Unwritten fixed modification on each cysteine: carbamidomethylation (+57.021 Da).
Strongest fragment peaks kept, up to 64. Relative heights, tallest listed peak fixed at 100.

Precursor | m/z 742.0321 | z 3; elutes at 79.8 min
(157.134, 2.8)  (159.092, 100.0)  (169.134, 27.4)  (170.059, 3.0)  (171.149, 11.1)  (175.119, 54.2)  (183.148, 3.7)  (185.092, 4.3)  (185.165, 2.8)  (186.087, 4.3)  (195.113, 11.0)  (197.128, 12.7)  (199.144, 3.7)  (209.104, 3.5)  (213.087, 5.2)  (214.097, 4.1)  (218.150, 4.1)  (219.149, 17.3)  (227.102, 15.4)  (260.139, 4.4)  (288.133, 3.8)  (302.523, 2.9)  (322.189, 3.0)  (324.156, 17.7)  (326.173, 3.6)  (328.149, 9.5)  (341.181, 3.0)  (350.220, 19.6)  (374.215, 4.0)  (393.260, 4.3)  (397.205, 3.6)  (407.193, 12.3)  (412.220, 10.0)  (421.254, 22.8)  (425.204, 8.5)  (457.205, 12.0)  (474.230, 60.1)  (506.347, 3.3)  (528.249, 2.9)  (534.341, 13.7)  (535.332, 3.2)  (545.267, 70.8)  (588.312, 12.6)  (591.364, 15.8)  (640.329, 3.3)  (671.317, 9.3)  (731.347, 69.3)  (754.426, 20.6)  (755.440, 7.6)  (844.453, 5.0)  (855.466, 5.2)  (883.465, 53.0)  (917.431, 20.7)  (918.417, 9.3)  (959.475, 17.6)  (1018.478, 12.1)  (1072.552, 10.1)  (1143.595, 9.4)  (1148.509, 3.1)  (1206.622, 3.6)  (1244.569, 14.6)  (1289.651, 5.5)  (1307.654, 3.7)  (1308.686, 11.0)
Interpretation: VLHALGYEPPETWWAPSDR - 0.99
Modifications: none; Formula: C104H146N26O29; Monoisotopic mass: 2223.0749 Da; Precursor error: -0.2 ppm; Intensity explained: 74%; Bonds covered: 13 of 18; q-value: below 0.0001; Order not fixed by the main ion series: V1-H3, P10-E11, P16-D18
Ion assignments:
ion	m/z
immonium W	159.092
y1	175.119
PS internal	185.092
a2	185.165
PP internal	195.113
HA internal	209.104
EP internal	227.102
TW-CO internal	260.139
TW internal	288.133
LHA internal	322.189
EPP internal	324.156
PET internal	328.149
b3	350.220
a4	393.260
b4	421.254
PPET internal	425.204
y4-NH3	457.205
y4	474.230
a5	506.347
y5-NH3	528.249
b5	534.341
y5	545.267
b6	591.364
y11++	671.317
y6	731.347
b7	754.426
b8	883.465
y7	917.431
y8	1018.478
b11	1206.622
y10	1244.569
b12-H2O	1289.651
b12	1307.654

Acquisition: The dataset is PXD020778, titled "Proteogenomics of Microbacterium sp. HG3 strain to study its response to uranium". The sample was taken from Microbacterium sp. Recorded for this sample: strain: HG3. The proteins had been digested by trypsin. MS instrument: Q Exactive HF.